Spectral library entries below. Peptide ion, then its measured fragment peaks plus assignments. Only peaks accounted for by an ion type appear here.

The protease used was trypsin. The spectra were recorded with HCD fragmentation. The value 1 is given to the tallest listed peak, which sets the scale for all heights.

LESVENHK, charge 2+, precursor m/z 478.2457
- 84.080 | 0.140 immonium K-NH3
- 86.095 | 0.803 immonium L/I
- 110.070 | 0.295 immonium H
- 129.101 | 0.322 y1-H2O
- 147.112 | 0.306 y1
- 215.139 | 0.991 a2
- 243.133 | 0.416 b2
- 284.169 | 0.206 y2
- 527.248 | 0.201 y4
- 626.317 | 0.168 y5
- 696.325 | 0.249 y6-NH3
- 713.359 | 1.000 y6
- 842.412 | 0.266 y7
Reliability: very high